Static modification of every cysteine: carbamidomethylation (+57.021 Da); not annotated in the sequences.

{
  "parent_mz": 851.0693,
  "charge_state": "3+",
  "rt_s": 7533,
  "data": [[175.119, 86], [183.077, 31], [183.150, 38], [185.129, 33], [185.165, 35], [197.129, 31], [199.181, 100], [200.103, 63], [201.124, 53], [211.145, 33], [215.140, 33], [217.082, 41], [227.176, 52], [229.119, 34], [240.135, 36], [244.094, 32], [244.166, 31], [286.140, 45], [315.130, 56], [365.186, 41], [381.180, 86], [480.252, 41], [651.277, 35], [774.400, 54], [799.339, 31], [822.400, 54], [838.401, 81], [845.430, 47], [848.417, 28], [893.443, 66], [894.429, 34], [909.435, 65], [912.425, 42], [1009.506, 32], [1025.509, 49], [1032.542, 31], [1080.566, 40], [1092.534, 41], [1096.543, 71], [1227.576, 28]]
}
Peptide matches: {"LISGEHM(+15.99)GALAM(+15.99)SEAQAGSDVVSMK": 0.45, "LISGEHM(+15.99)GALAMSEAQAGSDVVSM(+15.99)K": 0.45}
Same sequence; the site is what is uncertain.
From protein: Isovaleryl-CoA dehydrogenase, mitochondrial (ivd-1, G5EEH6)
Residues: 150-174
Protein's organism: Caenorhabditis elegans
Observed mass: 2550.186 Da
Identified fragments, assuming the first: a2 = 199.181; b2 = 227.176; y3 = 365.186; y8 = 822.400; y9 = 893.443; b9 = 912.425; b10 = 1025.509; b11-CH4SO = 1032.542; y11 = 1092.534; b11 = 1096.543

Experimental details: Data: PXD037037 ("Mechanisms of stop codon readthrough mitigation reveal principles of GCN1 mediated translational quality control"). Species listed for the study: Caenorhabditis elegans and Homo sapiens. Proteins were subjected to digestion with trypsin. MS/MS on Q Exactive HF, fragmentation by HCD.